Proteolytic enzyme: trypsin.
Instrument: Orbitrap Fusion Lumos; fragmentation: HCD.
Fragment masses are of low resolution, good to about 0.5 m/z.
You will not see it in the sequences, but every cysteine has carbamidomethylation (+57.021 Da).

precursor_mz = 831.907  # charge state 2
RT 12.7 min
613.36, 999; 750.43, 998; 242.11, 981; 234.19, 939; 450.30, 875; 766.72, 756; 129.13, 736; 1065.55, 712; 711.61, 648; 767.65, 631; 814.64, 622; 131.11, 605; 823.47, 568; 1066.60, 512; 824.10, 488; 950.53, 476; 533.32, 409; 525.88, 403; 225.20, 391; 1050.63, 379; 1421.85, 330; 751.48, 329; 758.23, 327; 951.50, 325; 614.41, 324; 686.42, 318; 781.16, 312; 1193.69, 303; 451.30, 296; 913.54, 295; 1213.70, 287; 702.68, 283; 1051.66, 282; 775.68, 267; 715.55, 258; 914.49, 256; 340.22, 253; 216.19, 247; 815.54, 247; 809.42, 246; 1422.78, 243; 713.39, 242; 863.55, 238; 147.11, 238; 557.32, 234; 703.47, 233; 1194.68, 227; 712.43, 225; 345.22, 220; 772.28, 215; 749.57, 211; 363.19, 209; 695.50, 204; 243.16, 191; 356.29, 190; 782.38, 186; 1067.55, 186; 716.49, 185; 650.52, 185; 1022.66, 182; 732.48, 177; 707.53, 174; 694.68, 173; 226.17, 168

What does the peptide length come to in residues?
The peptide is 14 residues long.

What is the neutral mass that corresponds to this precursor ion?
That works out to 1661.799 Da: (m/z − 1.00728) × 2.

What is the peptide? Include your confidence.
LQNNKDSLHYSESK (confidence 99%)

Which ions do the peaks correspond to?
y(5) 613.36, y(6) 750.43, b(2) 242.11, y(2) 234.19, y(4) 450.30, y(1)-18 129.13, y(9) 1065.55, y(12)(2+) 711.61, y(9) iso1 1066.60, y(8) 950.53, y(9)(2+) 533.32, b(9)(2+) 525.88, b(2)-17 225.20, b(9) 1050.63, y(12) 1421.85, y(6) iso1 751.48, y(8) iso1 951.50, y(5) iso1 614.41, y(10) 1193.69, y(4) iso1 451.30, b(8) 913.54, b(10) 1213.70, b(9) iso1 1051.66, y(13)(2+) 775.68, b(12)(2+) 715.55, y(2)-18 216.19, y(12) iso1 1422.78, b(6) 713.39, y(7) 863.55, y(1) 147.11, y(10) iso1 1194.68, y(3)-18 345.22, y(3) 363.19, b(6)-18 695.50, b(3) 356.29, y(6)-18 732.48

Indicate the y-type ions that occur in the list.
y1, y2, y3, y4, y5, y6, y7, y8, y9, y10, y12 and y13.